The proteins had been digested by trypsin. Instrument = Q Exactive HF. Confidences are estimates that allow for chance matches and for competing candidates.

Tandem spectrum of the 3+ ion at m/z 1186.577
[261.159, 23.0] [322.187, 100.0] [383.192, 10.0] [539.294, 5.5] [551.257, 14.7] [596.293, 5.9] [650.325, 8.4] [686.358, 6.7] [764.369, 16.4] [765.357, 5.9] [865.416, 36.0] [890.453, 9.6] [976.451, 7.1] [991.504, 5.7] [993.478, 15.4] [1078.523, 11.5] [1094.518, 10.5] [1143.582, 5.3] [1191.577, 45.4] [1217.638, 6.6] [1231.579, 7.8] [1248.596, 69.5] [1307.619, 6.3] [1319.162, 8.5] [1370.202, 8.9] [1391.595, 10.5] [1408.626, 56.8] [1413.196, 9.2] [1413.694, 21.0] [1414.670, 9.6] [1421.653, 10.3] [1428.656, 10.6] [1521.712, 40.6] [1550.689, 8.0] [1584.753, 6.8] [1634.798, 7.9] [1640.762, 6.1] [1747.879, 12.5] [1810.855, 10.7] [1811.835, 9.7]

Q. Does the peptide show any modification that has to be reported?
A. Yes; carbamidomethylation on C20.

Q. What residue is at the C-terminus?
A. R = arginine.

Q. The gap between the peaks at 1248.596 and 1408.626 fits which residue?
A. Spacing 160.030 -> cysteine (C) with carbamidomethylation, residue mass 160.031.

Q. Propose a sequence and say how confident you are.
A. FLENNDSTGFFRPLGDLILC(cam)GPTQTNVNDFR (prob. 99%)

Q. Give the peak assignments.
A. 322.187 -> y2 | 1248.596 -> y11 | 1408.626 -> y12 | 1191.577 -> y10 | 1521.712 -> y13 | 865.416 -> y7 | 261.159 -> b2 | 1413.694 -> y25^2 13C | 764.369 -> y6 | 993.478 -> y8 | 551.257 -> y4 | 1747.879 -> y15 | 1810.855 -> b16 | 1428.656 -> b12 | 1391.595 -> y12-17 | 1094.518 -> y9 | 383.192 -> PLGD internal | 1413.196 -> y25^2 | 1319.162 -> y23^2 | 650.325 -> y5 | 1634.798 -> y14 | 1231.579 -> y11-17 | 976.451 -> y8-17 | 1584.753 -> y28^2 | 1640.762 -> y29-17^2 | 596.293 -> y10^2 | 1143.582 -> y20^2

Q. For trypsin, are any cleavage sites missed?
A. Zero missed sites.

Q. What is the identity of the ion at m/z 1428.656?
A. The peak at m/z 1428.656 comes from b12, that is, the first 12 residues (FLENNDSTGFFR), charge 1+.

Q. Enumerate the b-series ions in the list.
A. b2, b12 and b16.

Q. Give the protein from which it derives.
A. Glycerate 2-kinase (SAMN04488557_0603, A0A1I7MWS1, Hyphomicrobium facile), residues 396 to 426.